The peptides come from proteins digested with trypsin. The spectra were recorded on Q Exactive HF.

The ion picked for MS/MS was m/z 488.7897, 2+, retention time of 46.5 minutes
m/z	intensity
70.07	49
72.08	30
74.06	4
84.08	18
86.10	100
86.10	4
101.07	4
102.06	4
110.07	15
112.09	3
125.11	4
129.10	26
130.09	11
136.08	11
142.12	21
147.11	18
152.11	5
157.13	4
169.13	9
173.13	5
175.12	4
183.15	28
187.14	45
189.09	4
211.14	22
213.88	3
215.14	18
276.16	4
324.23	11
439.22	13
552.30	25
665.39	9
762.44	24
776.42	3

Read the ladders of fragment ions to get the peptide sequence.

The precursor sits at m/z 488.7897 with charge 2+, so the neutral mass is 975.565 Da.

y-ion series, C-terminus onward, starting at 19.018 (water plus a proton):
y1 147.11: +128.09 = K
y2 276.16: +129.05 = E
y3 439.22: +163.06 = Y
y4 552.30: +113.08 = L/I
y5 665.39: +113.09 = L/I
y6 762.44: +97.05 = P
Last y ion to whole peptide (MH+): 214.13 = a gap that fits L/I + T (order open)

So far the sequence reads [214.13 Da]PLLYEK, with masses in place of the unread parts. Each L may be isoleucine.

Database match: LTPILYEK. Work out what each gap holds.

The gap of 214.13 is LT, calculated 214.132.
Its calculated mass is 975.564 Da, and the precursor gives 975.565.

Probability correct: 99%
Fragment ions:
- 147.11: y1
- 276.16: y2
- 439.22: y3
- 552.30: y4
- 665.39: y5
- 762.44: y6
- 215.14: b2
- 129.10: y1-18
- 130.09: y1-17
- 187.14: a2
- 183.15: int(PI-28)
- 211.14: int(PI)
- 324.23: int(PIL)
- 70.07: P immonium
- 74.06: T immonium
- 84.08: K-17 immonium
- 86.10: L/I immonium
- 102.06: E immonium
- 136.08: Y immonium